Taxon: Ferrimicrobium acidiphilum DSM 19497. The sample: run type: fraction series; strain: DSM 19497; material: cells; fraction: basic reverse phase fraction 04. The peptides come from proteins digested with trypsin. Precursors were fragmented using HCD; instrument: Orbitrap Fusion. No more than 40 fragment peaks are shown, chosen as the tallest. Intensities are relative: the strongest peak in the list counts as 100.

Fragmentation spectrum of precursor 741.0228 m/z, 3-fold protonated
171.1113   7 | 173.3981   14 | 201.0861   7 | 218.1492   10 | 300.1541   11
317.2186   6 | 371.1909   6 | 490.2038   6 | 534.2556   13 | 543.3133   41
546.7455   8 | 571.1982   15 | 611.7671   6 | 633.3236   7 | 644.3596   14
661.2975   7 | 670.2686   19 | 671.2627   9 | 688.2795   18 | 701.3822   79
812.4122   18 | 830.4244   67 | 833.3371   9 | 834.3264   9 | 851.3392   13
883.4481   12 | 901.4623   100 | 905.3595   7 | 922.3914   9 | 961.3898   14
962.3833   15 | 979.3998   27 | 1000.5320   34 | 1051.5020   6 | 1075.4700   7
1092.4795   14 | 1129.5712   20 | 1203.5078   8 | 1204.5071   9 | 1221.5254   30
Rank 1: ENTEDVYAGLEVAEGTPEVAK
Estimated probability: 99%
Runners-up: nothing close
Elemental formula: C95H149N23O38 | Mass error: +1.4 ppm | Explained intensity: 86% | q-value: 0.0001 | Protein: Isocitrate dehydrogenase [NADP] (icd2, A0A0D8FUQ2) | Protein's organism: Ferrimicrobium acidiphilum | Residues whose order the peaks leave open: E1-V6, A8-G9, P17-E18, A20-K21
Fragment ions: y9 = 901.4623; y7 = 701.3822; y8 = 830.4244; y5 = 543.3133; y10 = 1000.5320; b11 = 1221.5254; b9 = 979.3998; y11 = 1129.5712; b6-H2O = 670.2686; y8-H2O = 812.4122; b6 = 688.2795; b5-H2O = 571.1982; b9-NH3 = 962.3833; y6 = 644.3596; b10 = 1092.4795; b9-H2O = 961.3898; b7 = 851.3392; y9-H2O = 883.4481; internal-GLE = 300.1541; y2 = 218.1492; b11-NH3 = 1204.5071; b7-H2O = 833.3371; b11-H2O = 1203.5078; internal-GL = 171.1113; b8-NH3 = 905.3595; internal-AE = 201.0861; y3 = 317.2186; internal-AGLE = 371.1909